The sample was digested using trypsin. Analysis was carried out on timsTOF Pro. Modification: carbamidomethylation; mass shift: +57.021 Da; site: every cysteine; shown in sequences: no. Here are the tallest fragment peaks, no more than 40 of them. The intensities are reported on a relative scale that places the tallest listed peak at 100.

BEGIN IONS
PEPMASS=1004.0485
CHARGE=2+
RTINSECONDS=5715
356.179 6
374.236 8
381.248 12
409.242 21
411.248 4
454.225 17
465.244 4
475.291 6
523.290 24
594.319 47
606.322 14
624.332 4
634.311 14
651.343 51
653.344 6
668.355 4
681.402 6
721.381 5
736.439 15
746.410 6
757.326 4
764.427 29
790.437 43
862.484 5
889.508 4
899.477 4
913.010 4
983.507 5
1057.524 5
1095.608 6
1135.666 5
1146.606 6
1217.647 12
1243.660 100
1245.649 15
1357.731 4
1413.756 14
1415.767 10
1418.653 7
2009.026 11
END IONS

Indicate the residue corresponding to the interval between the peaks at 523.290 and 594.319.
The match is alanine (A): gap 71.029, residue mass 71.037.

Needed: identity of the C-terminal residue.
The residue is lysine (K).

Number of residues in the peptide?
It has 19 residues.

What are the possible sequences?
[Gln->pyro-Glu]-QALINAGLPQEVPAFTLNK [99%]

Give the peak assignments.
374.236 -> y3, 381.248 -> a4, 409.242 -> b4, 454.225 -> int PQEV, 475.291 -> y4, 523.290 -> b5, 594.319 -> b6, 634.311 -> b7-NH3, 651.343 -> b7, 746.410 -> b8-H2O, 764.427 -> b8, 790.437 -> y7, 889.508 -> y8, 913.010 -> y17++, 1146.606 -> y10, 1217.647 -> b12, 1243.660 -> y11, 1413.756 -> y13

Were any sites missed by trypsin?
The peptide contains none.

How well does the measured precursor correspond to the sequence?
The calculated value is m/z 1004.0491, and the resulting error is -0.6 ppm.

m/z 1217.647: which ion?
The annotation at m/z 1217.647 is b12, which stands for the first 12 residues (QALINAGLPQEV), charge 1+.

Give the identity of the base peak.
The peak at m/z 1243.660 is the ion y11, which here means the last 11 residues (PQEVPAFTLNK), charge 1+.